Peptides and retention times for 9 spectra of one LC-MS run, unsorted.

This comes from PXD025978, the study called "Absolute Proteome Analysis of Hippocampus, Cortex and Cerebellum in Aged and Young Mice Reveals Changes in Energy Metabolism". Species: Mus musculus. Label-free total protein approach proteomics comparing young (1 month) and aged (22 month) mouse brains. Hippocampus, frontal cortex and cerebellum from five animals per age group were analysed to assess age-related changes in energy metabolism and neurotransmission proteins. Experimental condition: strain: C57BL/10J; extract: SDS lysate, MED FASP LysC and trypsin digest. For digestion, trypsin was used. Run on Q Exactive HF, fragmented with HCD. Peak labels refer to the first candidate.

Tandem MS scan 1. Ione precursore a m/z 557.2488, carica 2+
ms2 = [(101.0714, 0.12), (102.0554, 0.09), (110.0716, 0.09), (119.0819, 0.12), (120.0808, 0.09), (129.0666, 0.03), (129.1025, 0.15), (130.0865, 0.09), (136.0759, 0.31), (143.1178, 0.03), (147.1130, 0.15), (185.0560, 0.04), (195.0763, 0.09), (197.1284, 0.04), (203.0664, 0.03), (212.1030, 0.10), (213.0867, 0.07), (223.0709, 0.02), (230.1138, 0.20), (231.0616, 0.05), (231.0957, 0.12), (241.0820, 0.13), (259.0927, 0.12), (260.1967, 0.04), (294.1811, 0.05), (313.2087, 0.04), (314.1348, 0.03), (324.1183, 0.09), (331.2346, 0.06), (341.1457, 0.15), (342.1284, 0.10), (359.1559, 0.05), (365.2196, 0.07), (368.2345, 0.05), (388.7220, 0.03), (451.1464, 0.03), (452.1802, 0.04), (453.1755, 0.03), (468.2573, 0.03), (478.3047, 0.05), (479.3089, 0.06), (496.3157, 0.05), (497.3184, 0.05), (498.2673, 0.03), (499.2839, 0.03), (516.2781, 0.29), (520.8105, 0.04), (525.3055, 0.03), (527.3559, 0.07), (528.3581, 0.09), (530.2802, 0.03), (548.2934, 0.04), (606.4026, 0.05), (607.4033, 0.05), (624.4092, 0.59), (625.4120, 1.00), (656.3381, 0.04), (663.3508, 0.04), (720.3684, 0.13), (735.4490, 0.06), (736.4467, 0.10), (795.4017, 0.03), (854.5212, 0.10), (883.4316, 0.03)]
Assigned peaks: 147.1130 [y1 +K], 516.2781 [y5], 663.3508 [y6 +F], 720.3684 [y7 +G], 883.4316 [y8 +Y], 231.0616 [b2 +DD], 451.1464 [b4 +YG], 129.1025 [y1-H2O], 130.0865 [y1-NH3], 498.2673 [y5-H2O], 203.0664 [a2], 101.0714 [immonium Q], 120.0808 [immonium F], 136.0759 [immonium Y]
Call: DDYGFPGSQK
Confidence: confident
Retention time: 46.7 min

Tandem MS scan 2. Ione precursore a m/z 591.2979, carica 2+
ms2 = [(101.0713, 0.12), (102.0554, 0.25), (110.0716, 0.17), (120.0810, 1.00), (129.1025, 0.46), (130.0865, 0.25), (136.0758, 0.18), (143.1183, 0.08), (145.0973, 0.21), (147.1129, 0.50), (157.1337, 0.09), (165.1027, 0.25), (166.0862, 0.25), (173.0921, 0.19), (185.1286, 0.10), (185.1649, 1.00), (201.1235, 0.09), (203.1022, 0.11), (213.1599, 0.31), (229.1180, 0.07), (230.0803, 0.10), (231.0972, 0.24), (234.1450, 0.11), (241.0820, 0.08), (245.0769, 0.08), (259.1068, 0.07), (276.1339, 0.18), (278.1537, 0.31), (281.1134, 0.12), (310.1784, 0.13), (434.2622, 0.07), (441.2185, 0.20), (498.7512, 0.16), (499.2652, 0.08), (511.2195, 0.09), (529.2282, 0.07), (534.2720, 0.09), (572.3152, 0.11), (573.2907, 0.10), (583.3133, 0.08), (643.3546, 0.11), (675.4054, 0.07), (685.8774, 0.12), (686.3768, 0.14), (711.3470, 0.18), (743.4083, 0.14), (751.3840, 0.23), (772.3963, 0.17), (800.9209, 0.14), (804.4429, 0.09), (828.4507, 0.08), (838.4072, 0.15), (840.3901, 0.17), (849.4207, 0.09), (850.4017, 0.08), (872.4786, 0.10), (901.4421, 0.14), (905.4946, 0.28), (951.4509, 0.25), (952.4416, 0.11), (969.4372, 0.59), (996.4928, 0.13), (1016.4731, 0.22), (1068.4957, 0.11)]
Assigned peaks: 147.1129 [y1 +K], 310.1784 [y2 +Y], 441.2185 [y3 +M], 711.3470 [y6 +GNV], 840.3901 [y7 +E], 969.4372 [y8 +E], 1068.4957 [y9 +V], 213.1599 [b2 +LV], 129.1025 [y1-H2O], 130.0865 [y1-NH3], 185.1649 [a2], 102.0554 [immonium E], 136.0758 [immonium Y]
Call: LVEEGNVMYK
Confidence: confident
Retention time: 46.9 min

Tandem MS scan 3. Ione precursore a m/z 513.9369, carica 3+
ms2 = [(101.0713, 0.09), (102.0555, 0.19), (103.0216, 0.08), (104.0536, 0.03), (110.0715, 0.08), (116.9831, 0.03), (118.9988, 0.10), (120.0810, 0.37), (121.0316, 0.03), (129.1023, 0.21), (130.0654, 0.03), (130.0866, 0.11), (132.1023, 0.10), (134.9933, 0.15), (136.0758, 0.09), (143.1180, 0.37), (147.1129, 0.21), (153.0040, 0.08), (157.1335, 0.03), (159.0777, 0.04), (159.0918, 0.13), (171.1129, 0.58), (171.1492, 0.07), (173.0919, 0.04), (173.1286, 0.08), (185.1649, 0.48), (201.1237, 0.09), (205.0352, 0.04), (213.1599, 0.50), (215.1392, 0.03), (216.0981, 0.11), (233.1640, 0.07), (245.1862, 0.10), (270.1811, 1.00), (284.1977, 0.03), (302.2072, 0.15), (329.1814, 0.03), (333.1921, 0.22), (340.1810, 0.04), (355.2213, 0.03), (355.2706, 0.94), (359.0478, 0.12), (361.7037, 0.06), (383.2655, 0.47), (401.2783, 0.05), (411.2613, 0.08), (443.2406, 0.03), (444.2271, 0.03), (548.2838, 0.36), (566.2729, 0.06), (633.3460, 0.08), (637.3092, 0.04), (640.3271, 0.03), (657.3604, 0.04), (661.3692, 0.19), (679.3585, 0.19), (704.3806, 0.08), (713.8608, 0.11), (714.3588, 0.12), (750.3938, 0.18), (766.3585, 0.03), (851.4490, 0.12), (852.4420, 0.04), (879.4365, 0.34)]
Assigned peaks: 147.1129 [y1 +K], 333.1921 [y2 +W], 548.2838 [y4 +SQ], 661.3692 [y5 +I], 640.3271 [y10^2+], 713.8608 [y11^2+ +F], 679.3585 [b5], 340.1810 [b5^2+], 750.3938 [b6 +A], 879.4365 [b7 +E], 129.1023 [y1-H2O], 130.0866 [y1-NH3], 443.2406 [y3-H2O], 444.2271 [y3-NH3], 233.1640 [a2], 329.1814 [ISQ internal], 566.2729 [FRFD internal], 101.0713 [immonium Q], 102.0555 [immonium E], 120.0810 [immonium F], 159.0918 [immonium W], 714.3588 [y11^2+ 13C]
Call: LFRFDAEISQWK
Confidence: confident
Retention time: 86.4 min

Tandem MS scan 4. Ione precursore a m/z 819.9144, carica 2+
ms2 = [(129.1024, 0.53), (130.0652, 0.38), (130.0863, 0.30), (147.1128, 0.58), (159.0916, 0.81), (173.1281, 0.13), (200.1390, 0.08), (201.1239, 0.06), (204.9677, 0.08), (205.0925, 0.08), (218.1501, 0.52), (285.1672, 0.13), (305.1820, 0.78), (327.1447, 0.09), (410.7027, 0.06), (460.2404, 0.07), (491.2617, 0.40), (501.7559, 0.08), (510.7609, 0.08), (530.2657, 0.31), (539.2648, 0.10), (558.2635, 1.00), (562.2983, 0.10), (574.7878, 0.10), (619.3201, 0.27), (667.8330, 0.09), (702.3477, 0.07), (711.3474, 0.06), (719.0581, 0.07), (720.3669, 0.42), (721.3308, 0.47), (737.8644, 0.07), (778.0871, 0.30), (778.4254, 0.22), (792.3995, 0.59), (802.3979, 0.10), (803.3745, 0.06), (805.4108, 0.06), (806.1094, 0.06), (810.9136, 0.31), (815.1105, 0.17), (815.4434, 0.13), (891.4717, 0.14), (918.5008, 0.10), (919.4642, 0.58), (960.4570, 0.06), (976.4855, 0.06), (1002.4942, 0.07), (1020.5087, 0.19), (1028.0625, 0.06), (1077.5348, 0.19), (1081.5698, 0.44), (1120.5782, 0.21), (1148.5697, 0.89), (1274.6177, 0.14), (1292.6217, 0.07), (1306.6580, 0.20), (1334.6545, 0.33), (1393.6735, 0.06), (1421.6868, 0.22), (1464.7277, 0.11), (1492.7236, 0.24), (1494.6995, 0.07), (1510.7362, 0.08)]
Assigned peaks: 147.1128 [y1 +K], 218.1501 [y2 +A], 305.1820 [y3 +S], 491.2617 [y4 +W], 562.2983 [y5 +A], 619.3201 [y6 +G], 720.3669 [y7 +T], 918.5008 [y9 +VV], 1081.5698 [y10 +Y], 285.1672 [b3 +AGR], 558.2635 [b6 +SAD], 721.3308 [b7 +Y], 410.7027 [b8^2+ +V], 919.4642 [b9 +V], 460.2404 [b9^2+], 1020.5087 [b10 +T], 510.7609 [b10^2+], 1077.5348 [b11 +G], 539.2648 [b11^2+], 1148.5697 [b12 +A], 574.7878 [b12^2+], 1334.6545 [b13 +W], 667.8330 [b13^2+], 1421.6868 [b14 +S], 711.3474 [b14^2+], 1492.7236 [b15 +A], 129.1024 [y1-H2O], 130.0863 [y1-NH3], 200.1390 [y2-H2O], 201.1239 [y2-NH3], 803.3745 [b8-NH3], 1002.4942 [b10-H2O], 501.7559 [b10-H2O^2+], 530.2657 [b11-H2O^2+], 737.8644 [b15-H2O^2+], 891.4717 [a9], 1120.5782 [a12], 1306.6580 [a13], 1464.7277 [a15], 810.9136 [prec-H2O^2+], 159.0916 [immonium W]
Call: AGRSADYVVTGAWSAK
Confidence: confident
Retention time: 54.6 min

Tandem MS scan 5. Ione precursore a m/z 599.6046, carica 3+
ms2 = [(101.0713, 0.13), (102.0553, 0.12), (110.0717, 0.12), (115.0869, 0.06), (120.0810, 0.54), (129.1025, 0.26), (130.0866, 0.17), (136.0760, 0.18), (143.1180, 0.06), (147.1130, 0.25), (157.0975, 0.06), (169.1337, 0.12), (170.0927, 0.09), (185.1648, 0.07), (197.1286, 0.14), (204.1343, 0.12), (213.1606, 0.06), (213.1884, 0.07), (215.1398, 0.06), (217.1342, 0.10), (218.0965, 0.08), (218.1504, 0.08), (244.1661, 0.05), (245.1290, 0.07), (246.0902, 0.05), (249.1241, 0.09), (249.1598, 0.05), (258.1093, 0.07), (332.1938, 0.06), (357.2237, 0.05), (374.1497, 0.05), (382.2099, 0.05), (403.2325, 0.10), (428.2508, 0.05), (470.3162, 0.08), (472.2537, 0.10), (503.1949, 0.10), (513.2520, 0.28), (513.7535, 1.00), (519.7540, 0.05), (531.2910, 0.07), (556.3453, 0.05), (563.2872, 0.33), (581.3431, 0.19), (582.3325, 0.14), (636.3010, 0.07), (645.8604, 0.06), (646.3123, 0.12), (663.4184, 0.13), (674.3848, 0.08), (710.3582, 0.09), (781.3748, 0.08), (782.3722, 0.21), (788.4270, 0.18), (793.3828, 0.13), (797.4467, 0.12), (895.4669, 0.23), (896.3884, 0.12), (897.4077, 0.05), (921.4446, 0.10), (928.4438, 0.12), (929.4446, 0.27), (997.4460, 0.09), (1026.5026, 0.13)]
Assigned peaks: 147.1130 [y1 +K], 204.1343 [y2 +G], 332.1938 [y3 +Q], 403.2325 [y4 +A], 531.2910 [y5 +Q], 646.3123 [y6 +D], 793.3828 [y7 +F], 896.3884 [y8 +C], 997.4460 [y9 +T], 246.0902 [b2 +NM], 374.1497 [b3 +Q], 503.1949 [b4 +E], 129.1025 [y1-H2O], 130.0866 [y1-NH3], 218.0965 [a2], 101.0713 [immonium Q], 102.0553 [immonium E], 120.0810 [immonium F]
Call: NMQEPSLTCFDQAQGK
Confidence: confident
Retention time: 73.2 min

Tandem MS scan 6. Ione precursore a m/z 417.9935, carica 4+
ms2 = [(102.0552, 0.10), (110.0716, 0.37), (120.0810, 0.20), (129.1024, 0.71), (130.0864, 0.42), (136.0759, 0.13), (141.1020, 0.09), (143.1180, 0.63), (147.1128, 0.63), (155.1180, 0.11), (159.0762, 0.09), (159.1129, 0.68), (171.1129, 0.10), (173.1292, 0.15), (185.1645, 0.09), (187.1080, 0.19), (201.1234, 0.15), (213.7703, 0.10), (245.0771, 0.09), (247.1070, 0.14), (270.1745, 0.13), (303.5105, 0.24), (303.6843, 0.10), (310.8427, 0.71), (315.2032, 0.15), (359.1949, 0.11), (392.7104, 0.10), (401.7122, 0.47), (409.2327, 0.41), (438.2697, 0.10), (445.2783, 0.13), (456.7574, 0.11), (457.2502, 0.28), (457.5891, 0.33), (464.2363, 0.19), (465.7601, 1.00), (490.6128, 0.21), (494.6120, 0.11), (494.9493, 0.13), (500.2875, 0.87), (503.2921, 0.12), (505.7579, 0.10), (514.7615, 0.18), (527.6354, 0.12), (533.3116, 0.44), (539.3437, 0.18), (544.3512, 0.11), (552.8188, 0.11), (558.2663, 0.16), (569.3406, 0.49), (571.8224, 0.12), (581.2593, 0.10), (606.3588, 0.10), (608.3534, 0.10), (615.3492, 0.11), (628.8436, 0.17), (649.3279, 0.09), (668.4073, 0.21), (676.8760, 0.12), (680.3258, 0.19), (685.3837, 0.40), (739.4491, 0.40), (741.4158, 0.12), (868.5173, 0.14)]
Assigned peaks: 147.1128 [y1 +K], 315.2032 [y3 +PA], 868.5173 [y7], 503.2921 [y8^2+ +H], 571.8224 [y9^2+ +H], 628.8436 [y10^2+ +N], 685.3837 [y11^2+ +L], 201.1234 [b2 +LS], 129.1024 [y1-H2O], 130.0864 [y1-NH3], 676.8760 [y11-NH3^2+], 392.7104 [b7-NH3^2+], 173.1292 [a2], 110.0716 [immonium H], 120.0810 [immonium F]
Call: LSVLNHHFIRHPAK
Confidence: confident
Retention time: 32.7 min

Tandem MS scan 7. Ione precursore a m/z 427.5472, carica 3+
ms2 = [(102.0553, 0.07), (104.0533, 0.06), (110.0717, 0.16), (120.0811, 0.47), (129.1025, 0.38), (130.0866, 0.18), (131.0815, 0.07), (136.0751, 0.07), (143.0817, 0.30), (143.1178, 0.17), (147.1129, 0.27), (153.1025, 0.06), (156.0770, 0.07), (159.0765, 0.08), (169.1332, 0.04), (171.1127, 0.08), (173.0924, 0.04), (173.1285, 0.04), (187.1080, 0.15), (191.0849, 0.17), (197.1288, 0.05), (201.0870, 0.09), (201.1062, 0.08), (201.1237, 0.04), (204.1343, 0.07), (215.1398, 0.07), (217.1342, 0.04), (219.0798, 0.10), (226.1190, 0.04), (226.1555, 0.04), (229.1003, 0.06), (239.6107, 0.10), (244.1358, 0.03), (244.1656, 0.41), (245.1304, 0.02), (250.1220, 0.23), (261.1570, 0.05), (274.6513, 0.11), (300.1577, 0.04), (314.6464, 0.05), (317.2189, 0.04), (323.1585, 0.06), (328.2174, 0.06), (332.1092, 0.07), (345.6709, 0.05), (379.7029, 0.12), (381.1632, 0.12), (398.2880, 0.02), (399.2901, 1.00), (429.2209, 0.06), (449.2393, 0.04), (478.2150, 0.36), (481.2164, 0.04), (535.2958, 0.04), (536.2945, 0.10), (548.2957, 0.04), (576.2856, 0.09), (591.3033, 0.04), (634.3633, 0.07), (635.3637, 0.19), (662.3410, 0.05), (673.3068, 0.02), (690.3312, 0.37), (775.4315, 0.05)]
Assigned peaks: 147.1129 [y1 +K], 250.1220 [y2 +C], 381.1632 [y3 +M], 191.0849 [y3^2+], 478.2150 [y4 +P], 239.6107 [y4^2+], 591.3033 [y5 +L], 159.0765 [b2 +SA], 429.2209 [b4 +RN], 576.2856 [b5 +F], 690.3312 [b6 +N], 345.6709 [b6^2+], 129.1025 [y1-H2O], 130.0866 [y1-NH3], 673.3068 [b6-NH3], 131.0815 [a2], 548.2957 [a5], 662.3410 [a6], 332.1092 [PMC internal], 104.0533 [immonium M], 120.0811 [immonium F]
Call: SARNFNLPMCK
Confidence: confident
Retention time: 55.2 min

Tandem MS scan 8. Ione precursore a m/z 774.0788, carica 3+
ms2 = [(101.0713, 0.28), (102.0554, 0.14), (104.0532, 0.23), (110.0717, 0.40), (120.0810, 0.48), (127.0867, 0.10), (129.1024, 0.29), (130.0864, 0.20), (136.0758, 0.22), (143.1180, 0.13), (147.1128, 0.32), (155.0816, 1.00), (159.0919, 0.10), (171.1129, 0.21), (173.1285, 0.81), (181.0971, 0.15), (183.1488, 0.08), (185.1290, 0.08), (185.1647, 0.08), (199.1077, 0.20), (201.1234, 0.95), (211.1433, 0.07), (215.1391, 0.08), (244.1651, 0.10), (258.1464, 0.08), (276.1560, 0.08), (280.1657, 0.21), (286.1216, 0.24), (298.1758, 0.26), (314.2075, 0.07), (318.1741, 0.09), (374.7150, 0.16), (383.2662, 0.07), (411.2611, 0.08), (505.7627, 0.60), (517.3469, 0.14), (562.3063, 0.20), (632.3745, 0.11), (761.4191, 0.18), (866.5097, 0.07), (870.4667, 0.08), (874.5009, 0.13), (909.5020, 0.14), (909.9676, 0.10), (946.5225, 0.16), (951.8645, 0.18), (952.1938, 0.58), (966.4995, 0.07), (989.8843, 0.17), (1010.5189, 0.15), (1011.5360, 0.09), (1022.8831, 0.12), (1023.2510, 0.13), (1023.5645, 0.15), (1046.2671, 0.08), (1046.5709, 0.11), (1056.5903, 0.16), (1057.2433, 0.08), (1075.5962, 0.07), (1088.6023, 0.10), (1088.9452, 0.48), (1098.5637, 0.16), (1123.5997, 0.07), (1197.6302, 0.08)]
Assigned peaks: 147.1128 [y1 +K], 276.1560 [y2 +E], 866.5097 [y7], 1098.5637 [y9 +CE], 1197.6302 [y10 +V], 318.1741 [b6^2+], 374.7150 [b7^2+ +L], 1010.5189 [b9 +FD], 505.7627 [b9^2+], 1123.5997 [b10 +L], 562.3063 [b10^2+], 909.9676 [b16^2+], 966.4995 [b17^2+ +L], 129.1024 [y1-H2O], 130.0864 [y1-NH3], 258.1464 [y2-H2O], 101.0713 [immonium Q], 102.0554 [immonium E], 110.0717 [immonium H], 120.0810 [immonium F]
Call: HGRGQVLFDLVCEHLNLLEK
Confidence: confident
Retention time: 104.3 min

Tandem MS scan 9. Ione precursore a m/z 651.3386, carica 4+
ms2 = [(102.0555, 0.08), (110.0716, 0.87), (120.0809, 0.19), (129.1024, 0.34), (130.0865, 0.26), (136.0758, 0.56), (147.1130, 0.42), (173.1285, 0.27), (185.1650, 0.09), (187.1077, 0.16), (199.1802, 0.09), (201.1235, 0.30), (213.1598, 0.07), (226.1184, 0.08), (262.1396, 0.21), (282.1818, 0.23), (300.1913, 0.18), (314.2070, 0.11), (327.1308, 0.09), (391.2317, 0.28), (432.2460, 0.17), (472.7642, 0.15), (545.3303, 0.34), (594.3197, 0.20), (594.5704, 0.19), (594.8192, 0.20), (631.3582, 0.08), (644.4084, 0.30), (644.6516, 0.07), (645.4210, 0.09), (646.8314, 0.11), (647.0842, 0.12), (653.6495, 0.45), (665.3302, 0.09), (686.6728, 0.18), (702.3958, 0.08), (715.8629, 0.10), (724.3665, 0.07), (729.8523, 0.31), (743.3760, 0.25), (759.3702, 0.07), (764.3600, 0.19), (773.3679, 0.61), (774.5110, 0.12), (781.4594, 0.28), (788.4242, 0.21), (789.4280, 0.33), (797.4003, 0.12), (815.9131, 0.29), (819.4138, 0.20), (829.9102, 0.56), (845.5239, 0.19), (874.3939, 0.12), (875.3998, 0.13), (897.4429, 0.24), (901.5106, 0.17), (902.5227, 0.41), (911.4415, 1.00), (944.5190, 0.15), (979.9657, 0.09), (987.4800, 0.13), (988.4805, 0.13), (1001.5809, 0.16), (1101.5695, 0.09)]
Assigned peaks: 147.1130 [y1 +K], 262.1396 [y2 +D], 432.2460 [y4 +GL], 545.3303 [y5 +L], 781.4594 [y7 +HV], 391.2317 [y7^2+], 944.5190 [y8 +Y], 472.7642 [y8^2+], 594.3197 [y21^4+], 797.4003 [b6], 665.3302 [b12^2+], 729.8523 [b13^2+ +E], 773.3679 [b14^2+ +S], 829.9102 [b15^2+ +L], 911.4415 [b16^2+ +Y], 979.9657 [b17^2+ +H], 653.6495 [b17^3+], 686.6728 [b18^3+ +V], 724.3665 [b19^3+ +L], 743.3760 [b20^3+ +G], 819.4138 [b22^3+ +LD], 129.1024 [y1-H2O], 130.0865 [y1-NH3], 764.3600 [b14-H2O^2+], 646.8314 [prec-H2O^4+], 647.0842 [prec-NH3^4+], 173.1285 [SL-CO internal], 185.1650 [VL-CO internal], 201.1235 [SL internal], 213.1598 [VL internal], 102.0555 [immonium E], 110.0716 [immonium H], 136.0758 [immonium Y], 594.5704 [y21^4+ 13C], 594.8192 [y21^4+ 13C2]
Call: [Acetyl]-ADQRQRSLSTSGESLYHVLGLDK
Confidence: confident
Retention time: 83.4 min